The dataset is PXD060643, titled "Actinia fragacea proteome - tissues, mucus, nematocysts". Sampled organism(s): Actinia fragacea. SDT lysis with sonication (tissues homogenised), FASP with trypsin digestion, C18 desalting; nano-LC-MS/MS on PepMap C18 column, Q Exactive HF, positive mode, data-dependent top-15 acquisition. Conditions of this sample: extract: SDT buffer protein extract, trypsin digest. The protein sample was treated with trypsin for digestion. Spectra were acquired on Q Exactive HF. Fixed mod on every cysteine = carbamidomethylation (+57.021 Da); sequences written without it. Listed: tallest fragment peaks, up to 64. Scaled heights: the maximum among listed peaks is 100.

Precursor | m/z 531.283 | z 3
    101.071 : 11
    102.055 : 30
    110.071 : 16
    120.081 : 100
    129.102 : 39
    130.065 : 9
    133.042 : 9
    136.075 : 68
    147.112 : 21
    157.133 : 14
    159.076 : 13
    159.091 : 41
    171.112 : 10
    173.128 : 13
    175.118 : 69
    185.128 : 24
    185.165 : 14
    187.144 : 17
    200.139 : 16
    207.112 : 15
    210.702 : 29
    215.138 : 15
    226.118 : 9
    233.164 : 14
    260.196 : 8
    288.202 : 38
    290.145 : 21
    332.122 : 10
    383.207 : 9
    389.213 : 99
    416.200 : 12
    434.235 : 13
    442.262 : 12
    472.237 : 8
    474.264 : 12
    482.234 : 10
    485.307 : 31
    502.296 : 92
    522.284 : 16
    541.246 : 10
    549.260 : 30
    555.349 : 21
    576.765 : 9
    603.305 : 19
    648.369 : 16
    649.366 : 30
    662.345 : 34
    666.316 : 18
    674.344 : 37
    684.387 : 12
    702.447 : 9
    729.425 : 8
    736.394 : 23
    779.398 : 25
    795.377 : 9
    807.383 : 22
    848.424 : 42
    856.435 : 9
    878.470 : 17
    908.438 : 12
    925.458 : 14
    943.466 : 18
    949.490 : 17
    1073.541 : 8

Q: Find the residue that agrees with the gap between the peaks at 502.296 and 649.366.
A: Observed 147.070, residue mass 147.068, matched to phenylalanine (F).

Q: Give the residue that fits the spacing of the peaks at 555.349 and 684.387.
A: The residue mass of glutamate (E) is 129.043, which matches the gap of 129.038.

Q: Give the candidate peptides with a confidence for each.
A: KLAEIEGDSFIVDR (99%)

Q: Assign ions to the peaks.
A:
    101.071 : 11 [unassigned]
    102.055 : 30 [imm. E]
    110.071 : 16 [unassigned]
    120.081 : 100 [imm. F]
    129.102 : 39 [unassigned]
    130.065 : 9 [unassigned]
    133.042 : 9 [unassigned]
    136.075 : 68 [unassigned]
    147.112 : 21 [unassigned]
    157.133 : 14 [unassigned]
    159.076 : 13 [unassigned]
    159.091 : 41 [unassigned]
    171.112 : 10 [unassigned]
    173.128 : 13 [unassigned]
    175.118 : 69 [y_1]
    185.128 : 24 [unassigned]
    185.165 : 14 [unassigned]
    187.144 : 17 [unassigned]
    200.139 : 16 [unassigned]
    207.112 : 15 [unassigned]
    210.702 : 29 [unassigned]
    215.138 : 15 [unassigned]
    226.118 : 9 [unassigned]
    233.164 : 14 [unassigned]
    260.196 : 8 [unassigned]
    288.202 : 38 [unassigned]
    290.145 : 21 [y_2]
    332.122 : 10 [unassigned]
    383.207 : 9 [unassigned]
    389.213 : 99 [y_3]
    416.200 : 12 [unassigned]
    434.235 : 13 [unassigned]
    442.262 : 12 [b_4]
    472.237 : 8 [b_9++]
    474.264 : 12 [unassigned]
    482.234 : 10 [unassigned]
    485.307 : 31 [unassigned]
    502.296 : 92 [y_4]
    522.284 : 16 [unassigned]
    541.246 : 10 [unassigned]
    549.260 : 30 [unassigned]
    555.349 : 21 [b_5]
    576.765 : 9 [unassigned]
    603.305 : 19 [unassigned]
    648.369 : 16 [unassigned]
    649.366 : 30 [y_5]
    662.345 : 34 [unassigned]
    666.316 : 18 [unassigned]
    674.344 : 37 [unassigned]
    684.387 : 12 [b_6]
    702.447 : 9 [unassigned]
    729.425 : 8 [unassigned]
    736.394 : 23 [y_6]
    779.398 : 25 [unassigned]
    795.377 : 9 [unassigned]
    807.383 : 22 [unassigned]
    848.424 : 42 [unassigned]
    856.435 : 9 [b_8]
    878.470 : 17 [unassigned]
    908.438 : 12 [y_8]
    925.458 : 14 [b_9-H2O]
    943.466 : 18 [b_9]
    949.490 : 17 [unassigned]
    1073.541 : 8 [unassigned]

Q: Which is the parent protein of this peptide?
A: coproporphyrinogen oxidase (LOC116291989, A0A6P8HGW6, Actinia tenebrosa), residues 86 to 99.

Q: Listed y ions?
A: y1, y2, y3, y4, y5, y6 and y8.

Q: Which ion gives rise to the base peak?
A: m/z 120.081 is labelled imm. F, which refers to the immonium ion of phenylalanine.

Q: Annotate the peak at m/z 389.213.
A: m/z 389.213 = y_3; the last 3 residues (VDR), charge 1+.